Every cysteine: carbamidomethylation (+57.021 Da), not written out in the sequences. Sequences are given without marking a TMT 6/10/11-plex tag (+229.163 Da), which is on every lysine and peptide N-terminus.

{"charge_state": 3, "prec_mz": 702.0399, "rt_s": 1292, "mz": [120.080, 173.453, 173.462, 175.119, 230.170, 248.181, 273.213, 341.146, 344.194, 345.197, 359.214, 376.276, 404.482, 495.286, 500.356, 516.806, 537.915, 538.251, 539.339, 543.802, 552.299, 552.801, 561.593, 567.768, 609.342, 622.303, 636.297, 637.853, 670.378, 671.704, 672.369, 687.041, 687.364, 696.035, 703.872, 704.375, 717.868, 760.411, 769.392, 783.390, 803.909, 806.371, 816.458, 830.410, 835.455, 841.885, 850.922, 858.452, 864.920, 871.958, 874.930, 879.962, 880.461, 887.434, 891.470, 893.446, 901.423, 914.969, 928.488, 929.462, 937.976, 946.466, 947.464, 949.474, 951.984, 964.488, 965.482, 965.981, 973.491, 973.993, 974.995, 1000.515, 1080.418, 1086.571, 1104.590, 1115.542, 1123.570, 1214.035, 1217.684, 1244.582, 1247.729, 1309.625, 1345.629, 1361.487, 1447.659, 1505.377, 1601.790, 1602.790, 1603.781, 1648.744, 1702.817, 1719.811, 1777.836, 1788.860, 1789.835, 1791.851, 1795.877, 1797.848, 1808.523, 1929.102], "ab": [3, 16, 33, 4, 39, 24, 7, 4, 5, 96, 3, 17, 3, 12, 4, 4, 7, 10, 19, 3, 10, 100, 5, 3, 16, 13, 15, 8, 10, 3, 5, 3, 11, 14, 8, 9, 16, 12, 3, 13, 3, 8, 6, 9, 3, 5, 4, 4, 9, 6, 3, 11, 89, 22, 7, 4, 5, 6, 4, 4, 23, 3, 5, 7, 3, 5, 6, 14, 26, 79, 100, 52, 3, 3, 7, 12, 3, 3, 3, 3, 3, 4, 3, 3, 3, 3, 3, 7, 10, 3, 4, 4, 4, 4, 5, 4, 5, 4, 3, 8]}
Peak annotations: 376.276 [y1]; 539.339 [y2]; 670.378 [y3]; 830.410 [y4]; 887.434 [y5]; 1000.515 [y6]; 1115.542 [y7]; 1244.582 [y8]; 1345.629 [y9]; 880.461 [y11 2+]; 345.197 [b1]; 495.286 [b5 2+]; 1104.590 [b6]; 552.801 [b6 2+]; 1217.684 [b7]; 609.342 [b7 2+]; 637.853 [b8 2+]; 717.868 [b9 2+]; 783.390 [b10 2+]; 864.920 [b11 2+]; 696.035 [precursor-H2O 3+]; 230.170 [tag ion]
Sequences that fit:
1. N[Deamidated]GKTEDLGCMYK, 99%
Mods: deamidation on N1; Calculated mass: 2103.0949 Da; Precursor mass error: +1.4 ppm; Intensity explained: 45%; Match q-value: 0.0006; Source protein: Cullin-3 (CUL3, Q13618); Position in protein: 290-301; Taxon: Homo sapiens; Precursor neutral mass: 2103.098 Da; Residues whose order the peaks leave open: G2-K3

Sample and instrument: The sample was prepared from Homo sapiens. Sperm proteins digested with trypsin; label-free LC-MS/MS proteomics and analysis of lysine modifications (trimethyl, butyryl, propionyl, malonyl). The enzyme used for digestion was trypsin. Precursors were fragmented using HCD; instrument: Orbitrap Fusion.